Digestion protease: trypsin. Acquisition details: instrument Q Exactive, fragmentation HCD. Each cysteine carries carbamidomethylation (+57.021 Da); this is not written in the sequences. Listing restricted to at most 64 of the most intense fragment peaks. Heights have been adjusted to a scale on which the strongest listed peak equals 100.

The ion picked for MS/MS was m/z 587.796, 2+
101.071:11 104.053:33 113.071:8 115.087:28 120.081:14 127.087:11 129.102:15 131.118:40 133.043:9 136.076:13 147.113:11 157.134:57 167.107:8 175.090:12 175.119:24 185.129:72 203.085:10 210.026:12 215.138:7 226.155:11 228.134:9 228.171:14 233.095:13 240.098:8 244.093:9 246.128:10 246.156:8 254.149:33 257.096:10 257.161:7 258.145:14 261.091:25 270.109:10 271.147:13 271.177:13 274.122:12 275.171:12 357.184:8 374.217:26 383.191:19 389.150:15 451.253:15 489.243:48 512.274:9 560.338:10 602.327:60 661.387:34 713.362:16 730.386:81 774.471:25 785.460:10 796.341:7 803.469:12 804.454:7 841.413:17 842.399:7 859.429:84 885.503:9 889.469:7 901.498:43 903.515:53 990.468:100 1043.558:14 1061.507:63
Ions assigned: 175.119 is y1 +R; 246.156 is y2 +A; 374.217 is y3 +Q; 489.243 is y4 +D; 602.327 is y5 +L; 730.386 is y6 +Q; 859.429 is y7 +E; 990.468 is y8 +M; 1061.507 is y9 +A; 185.129 is b2 +IA; 713.362 is y6-NH3; 841.413 is y7-H2O; 842.399 is y7-NH3; 157.134 is a2; 175.090 is int(AM-CO); 203.085 is int(AM); 233.095 is int(ME-CO); 244.093 is int(DQ); 261.091 is int(ME); 389.150 is int(MEQ); 101.071 is immonium Q; 104.053 is immonium M
Peptide call: IAMEQLDQAR 0.99
Theoretical neutral mass: 1173.5812 Da
Order not fixed by the main ion series: none